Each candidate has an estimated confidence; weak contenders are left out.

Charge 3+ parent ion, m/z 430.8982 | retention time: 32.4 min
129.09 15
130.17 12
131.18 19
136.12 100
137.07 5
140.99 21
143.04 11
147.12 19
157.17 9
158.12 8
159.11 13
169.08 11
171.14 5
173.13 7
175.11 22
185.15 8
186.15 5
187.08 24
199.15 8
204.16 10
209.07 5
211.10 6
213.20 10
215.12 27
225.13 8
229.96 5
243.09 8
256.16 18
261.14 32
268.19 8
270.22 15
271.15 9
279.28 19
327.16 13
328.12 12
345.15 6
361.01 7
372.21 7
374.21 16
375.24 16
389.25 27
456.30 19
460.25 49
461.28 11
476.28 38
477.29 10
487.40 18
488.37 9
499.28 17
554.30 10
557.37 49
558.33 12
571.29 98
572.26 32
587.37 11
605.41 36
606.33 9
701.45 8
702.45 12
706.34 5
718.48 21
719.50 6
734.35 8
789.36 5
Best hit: RLGEDYPATIR
Assignment confidence: 99%
Also possible: none
Chemical formula: C56H91N17O18
Theoretical neutral mass: 1289.6728 Da
Precursor mass error: -0.0 ppm
Bonds covered: 7 of 10
Protein: OsmC-like protein (MSMEG_2421, A0QV23)
Location: 60-70
Measured neutral mass: 1289.673 Da
Order not fixed by the main ion series: R1-G3, T9-I10
Identified fragments: 129.09 (a1) | 136.12 (Y immonium) | 175.11 (y1) | 270.22 (b2 or y2-H2O) | 279.28 (y5++) | 327.16 (b3) | 361.01 (y6++) | 372.21 (y3-NH3) | 389.25 (y3) | 456.30 (b4) | 460.25 (y4) | 461.28 (y4 isotope) | 557.37 (y5) | 558.33 (y5 isotope) | 571.29 (b5) | 572.26 (b5 isotope) | 734.35 (b6)

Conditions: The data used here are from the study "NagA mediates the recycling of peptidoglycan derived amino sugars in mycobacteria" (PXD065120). Organism of origin: Mycolicibacterium smegmatis. Experimental condition: material: whole cells; medium: Middlebrook 7H9; time: mid-exponential phase (OD600 0.8); genotype: wild type. Proteins were subjected to digestion with trypsin. MS instrument: Orbitrap Fusion. Low-resolution MS/MS; allow 0.5 m/z on fragment masses.